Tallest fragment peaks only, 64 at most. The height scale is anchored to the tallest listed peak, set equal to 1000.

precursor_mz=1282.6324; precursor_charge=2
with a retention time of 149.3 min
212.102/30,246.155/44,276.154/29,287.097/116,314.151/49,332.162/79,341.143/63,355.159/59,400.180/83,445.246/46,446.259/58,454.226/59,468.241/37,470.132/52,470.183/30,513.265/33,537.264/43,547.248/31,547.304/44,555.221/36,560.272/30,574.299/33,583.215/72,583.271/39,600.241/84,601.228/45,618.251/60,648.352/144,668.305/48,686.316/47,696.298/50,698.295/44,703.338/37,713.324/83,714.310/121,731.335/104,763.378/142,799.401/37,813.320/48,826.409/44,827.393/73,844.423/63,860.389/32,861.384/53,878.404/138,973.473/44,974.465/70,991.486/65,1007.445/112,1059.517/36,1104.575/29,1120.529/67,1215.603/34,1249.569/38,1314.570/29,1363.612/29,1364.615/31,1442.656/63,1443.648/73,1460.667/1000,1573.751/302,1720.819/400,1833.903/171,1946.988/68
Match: GNDLSMLIFLPNEIEDDTTGLEK, probable
PTMs: none
Theoretical neutral mass: 2563.2364 Da
Bond coverage: 17 of 22
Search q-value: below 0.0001
Protein: Serpin B6 (LOC115569722, A0A671Z2S3)
Residues: 289-311
Species: Sparus aurata
Residues the ladder does not order: G1-D3, S5-M6, G20-L21, E22-K23
Ions assigned:
int. PN	212.10
y(2)+	276.15
b(3)+	287.10
int. LSM-H2O	314.15
int. LSM	332.16
int. PNE	341.14
b(4)+	400.18
int. LSML	445.25
y(4)+	446.26
int. LPNE	454.23
b(5)-NH3+	470.18
y(5)+	547.30
int. PNEIE	583.27
b(6)-H2O+	600.24
b(6)-NH3+	601.23
b(6)+	618.25
y(6)+	648.35
int. PNEIED	698.30
a(7)+	703.34
b(7)-H2O+	713.32
b(7)-NH3+	714.31
b(7)+	731.34
y(7)+	763.38
b(8)-H2O+	826.41
b(8)-NH3+	827.39
b(8)+	844.42
y(8)-H2O+	860.39
y(8)-NH3+	861.38
y(8)+	878.40
b(9)-H2O+	973.47
b(9)-NH3+	974.47
b(9)+	991.49
y(9)+	1007.45
b(10)+	1104.58
y(10)+	1120.53
y(11)+	1249.57
y(12)+	1363.61
y(12)+ M+1	1364.62
y(13)-H2O+	1442.66
y(13)-NH3+	1443.65
y(13)+	1460.67
y(14)+	1573.75
y(15)+	1720.82
y(16)+	1833.90
y(17)+	1946.99

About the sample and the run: In terms of species, the sample is from Sparus aurata. Recorded for this sample: material: skin mucus; treatment: hypoxia. The protein sample was treated with trypsin for digestion. Acquisition was done on Q Exactive.